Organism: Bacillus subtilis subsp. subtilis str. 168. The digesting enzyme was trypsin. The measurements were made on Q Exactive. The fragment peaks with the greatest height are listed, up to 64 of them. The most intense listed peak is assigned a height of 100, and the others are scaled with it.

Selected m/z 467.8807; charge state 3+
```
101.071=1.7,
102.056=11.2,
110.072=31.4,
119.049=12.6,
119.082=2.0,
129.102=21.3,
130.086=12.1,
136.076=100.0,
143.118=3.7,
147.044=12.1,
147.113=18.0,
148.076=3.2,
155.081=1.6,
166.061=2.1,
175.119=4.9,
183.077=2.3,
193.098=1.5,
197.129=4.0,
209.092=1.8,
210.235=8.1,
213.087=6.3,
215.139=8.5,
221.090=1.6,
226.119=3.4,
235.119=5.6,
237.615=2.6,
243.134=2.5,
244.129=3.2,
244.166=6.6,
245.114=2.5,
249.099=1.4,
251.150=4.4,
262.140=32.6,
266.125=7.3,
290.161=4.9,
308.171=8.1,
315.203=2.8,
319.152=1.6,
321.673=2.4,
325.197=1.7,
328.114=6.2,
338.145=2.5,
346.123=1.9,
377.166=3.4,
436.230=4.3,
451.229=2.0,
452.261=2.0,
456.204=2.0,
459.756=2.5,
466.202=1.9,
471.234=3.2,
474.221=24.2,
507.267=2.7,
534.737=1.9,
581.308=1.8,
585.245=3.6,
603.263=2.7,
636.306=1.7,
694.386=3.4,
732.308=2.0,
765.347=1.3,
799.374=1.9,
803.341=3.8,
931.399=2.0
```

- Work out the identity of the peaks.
  m/z 147.113: y1 +K
m/z 262.140: y2 +D
m/z 377.166: y3 +D
m/z 474.221: y4 +P
m/z 237.615: y4^2+
m/z 603.263: y5 +E
m/z 732.308: y6 +E
m/z 803.341: y7 +A
m/z 931.399: y8 +Q
m/z 466.202: y8^2+
m/z 534.737: y9^2+ +H
m/z 221.090: b2 +YG
m/z 471.234: b4 +LH
m/z 799.374: b7 +QAE
m/z 129.102: y1-H2O
m/z 130.086: y1-NH3
m/z 244.129: y2-H2O
m/z 245.114: y2-NH3
m/z 456.204: y4-H2O
m/z 585.245: y5-H2O
m/z 193.098: a2
m/z 213.087: int(PD)
m/z 251.150: int(LH)
m/z 266.125: int(HQ)
m/z 308.171: int(GLH)
m/z 328.114: int(PDD)
m/z 436.230: int(GLHQ)
m/z 101.071: imm. Q
m/z 102.056: imm. E
m/z 110.072: imm. H
m/z 136.076: imm. Y

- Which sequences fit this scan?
  YGLHQAEEPDDK
Estimated probability: 99%
Competing matches: n/a

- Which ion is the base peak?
  m/z 136.076 is identified as imm. Y, representing the immonium ion of tyrosine.

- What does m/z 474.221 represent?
  The peak at m/z 474.221 is y4: the last 4 residues (PDDK), charge 1+.

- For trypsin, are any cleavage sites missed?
  Missed sites: 0.